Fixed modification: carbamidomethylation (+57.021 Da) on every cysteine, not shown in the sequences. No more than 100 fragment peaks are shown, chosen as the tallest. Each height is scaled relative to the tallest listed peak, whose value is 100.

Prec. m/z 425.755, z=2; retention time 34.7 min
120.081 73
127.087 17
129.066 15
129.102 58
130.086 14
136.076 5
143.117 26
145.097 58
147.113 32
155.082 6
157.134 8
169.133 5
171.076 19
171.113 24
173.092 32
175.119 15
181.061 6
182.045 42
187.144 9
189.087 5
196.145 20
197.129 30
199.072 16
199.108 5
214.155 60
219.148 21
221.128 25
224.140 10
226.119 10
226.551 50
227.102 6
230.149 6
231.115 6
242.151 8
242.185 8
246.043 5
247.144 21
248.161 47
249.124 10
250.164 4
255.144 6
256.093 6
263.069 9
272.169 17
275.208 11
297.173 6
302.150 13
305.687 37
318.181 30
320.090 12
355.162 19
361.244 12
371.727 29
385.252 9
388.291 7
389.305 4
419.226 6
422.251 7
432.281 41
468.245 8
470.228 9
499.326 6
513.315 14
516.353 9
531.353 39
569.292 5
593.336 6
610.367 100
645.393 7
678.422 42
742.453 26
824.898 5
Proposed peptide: ATFVAITK
Est. probability: 99%
Lower-ranked matches: none
Theoretical neutral mass: 849.4960 Da | Cleavages seen: 6 of 7 | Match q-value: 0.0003 | Order not shown by the fragments: A1-T2
Labelled peaks:
- imm. F, 120.08
- y1-H2O, 129.10
- y1-NH3, 130.09
- a2, 145.10
- y1, 147.11
- b2-H2O, 155.08
- b2, 173.09
- y2-H2O, 230.15
- y2, 248.16
- b3-H2O, 302.15
- int(FVA), 318.18
- y3, 361.24
- b4, 419.23
- y4, 432.28
- y5, 531.35
- y6, 678.42
Another precursor seems to contribute: DM[Oxidation]GLTPEQLKK (3+), giving b2 263.07, y2 275.21, b3 320.09, y3 388.29, y4 516.35, y5 645.39

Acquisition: The sample comes from Fomitopsis pinicola. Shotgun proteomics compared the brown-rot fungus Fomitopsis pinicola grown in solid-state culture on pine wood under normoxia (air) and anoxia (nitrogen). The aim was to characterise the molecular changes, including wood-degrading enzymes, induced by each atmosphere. The proteins had been digested by trypsin. The experiment used Orbitrap Exploris 480 as its mass spectrometer.